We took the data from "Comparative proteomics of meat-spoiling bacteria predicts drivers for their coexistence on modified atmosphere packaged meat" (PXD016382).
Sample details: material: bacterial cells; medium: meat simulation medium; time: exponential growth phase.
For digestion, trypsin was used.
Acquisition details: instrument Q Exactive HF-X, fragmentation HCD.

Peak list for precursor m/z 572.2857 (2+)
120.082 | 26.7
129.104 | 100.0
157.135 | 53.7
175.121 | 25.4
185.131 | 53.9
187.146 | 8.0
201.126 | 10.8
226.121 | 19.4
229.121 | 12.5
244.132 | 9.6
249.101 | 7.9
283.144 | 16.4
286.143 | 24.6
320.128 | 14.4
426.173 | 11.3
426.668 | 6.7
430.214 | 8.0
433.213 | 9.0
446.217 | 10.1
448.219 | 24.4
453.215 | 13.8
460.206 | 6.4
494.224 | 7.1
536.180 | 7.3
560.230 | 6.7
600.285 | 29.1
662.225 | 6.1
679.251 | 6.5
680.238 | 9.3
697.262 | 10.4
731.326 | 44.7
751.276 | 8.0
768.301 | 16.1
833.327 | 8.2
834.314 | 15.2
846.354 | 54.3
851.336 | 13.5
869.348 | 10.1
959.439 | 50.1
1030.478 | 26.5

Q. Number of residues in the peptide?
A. 9 residues in total.

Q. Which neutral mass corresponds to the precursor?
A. In daltons, 1142.557, from (m/z − 1.00728) × 2.

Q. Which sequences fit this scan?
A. LALDMFYDR (prob. 0.99)

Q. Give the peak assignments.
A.
* 120.082 = immonium F
* 157.135 = a2
* 175.121 = y1
* 185.131 = b2
* 201.126 = internal-LD-CO
* 229.121 = internal-LD
* 426.173 = internal-FYD
* 453.215 = y3
* 600.285 = y4
* 731.326 = y5
* 846.354 = y6
* 959.439 = y7
* 1030.478 = y8